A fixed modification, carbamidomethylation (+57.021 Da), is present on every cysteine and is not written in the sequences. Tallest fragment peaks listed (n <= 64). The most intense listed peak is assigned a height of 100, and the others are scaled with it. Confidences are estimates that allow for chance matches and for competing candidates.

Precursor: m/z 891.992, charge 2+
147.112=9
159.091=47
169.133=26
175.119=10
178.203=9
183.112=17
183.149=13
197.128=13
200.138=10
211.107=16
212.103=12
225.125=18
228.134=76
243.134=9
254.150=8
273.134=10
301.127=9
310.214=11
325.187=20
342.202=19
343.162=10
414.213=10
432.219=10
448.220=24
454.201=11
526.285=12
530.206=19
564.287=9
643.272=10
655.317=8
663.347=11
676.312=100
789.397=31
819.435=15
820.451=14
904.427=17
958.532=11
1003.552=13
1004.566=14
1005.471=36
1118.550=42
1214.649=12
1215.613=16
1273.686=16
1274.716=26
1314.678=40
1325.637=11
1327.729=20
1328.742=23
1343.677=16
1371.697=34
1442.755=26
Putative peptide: LNLDPNLLAGVVSQAMK
Reliability: secure
Next best: -
Calculated monoisotopic mass: 1781.9710 Da
Cleavages seen: 8 of 16
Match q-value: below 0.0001
Protein: Ribonuclease P protein component, mitochondrial (RPM2, Q02773)
Protein's organism: Saccharomyces cerevisiae
Measured neutral mass: 1781.969 Da
Residues whose order the peaks leave open: L1-N2, P5-L7, L8-A9, G10-V11, S13-M16
Fragment annotation:
147.112=9 (y1)
159.091=47 (?)
169.133=26 (?)
175.119=10 (?)
178.203=9 (?)
183.112=17 (?)
183.149=13 (?)
197.128=13 (?)
200.138=10 (a2)
211.107=16 (b2-NH3)
212.103=12 (?)
225.125=18 (?)
228.134=76 (b2)
243.134=9 (?)
254.150=8 (?)
273.134=10 (?)
301.127=9 (?)
310.214=11 (?)
325.187=20 (PNL internal)
342.202=19 (?)
343.162=10 (NLD internal)
414.213=10 (?)
432.219=10 (?)
448.220=24 (?)
454.201=11 (?)
526.285=12 (?)
530.206=19 (?)
564.287=9 (y5)
643.272=10 (?)
655.317=8 (?)
663.347=11 (y6)
676.312=100 (?)
789.397=31 (?)
819.435=15 (y8)
820.451=14 (?)
904.427=17 (?)
958.532=11 (?)
1003.552=13 (y10)
1004.566=14 (?)
1005.471=36 (?)
1118.550=42 (?)
1214.649=12 (?)
1215.613=16 (?)
1273.686=16 (?)
1274.716=26 (?)
1314.678=40 (?)
1325.637=11 (?)
1327.729=20 (y13)
1328.742=23 (y13+i)
1343.677=16 (?)
1371.697=34 (?)
1442.755=26 (y14)
Probably co-isolated: INWGPVLTDLPMWDK (2+), giving 414.213 -> b3, 448.220 -> y3, 676.312 -> y5, 789.397 -> y6, 1005.471 -> y8, 1118.550 -> y9, 1314.678 -> y11, 1371.697 -> y12

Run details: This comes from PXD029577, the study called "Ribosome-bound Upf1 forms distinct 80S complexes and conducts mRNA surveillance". The sample was sourced from Saccharomyces cerevisiae. The sample: method: Orbitrap Fusion Lumos, C-terminal FLAG tag dataset. Cleaved with trypsin.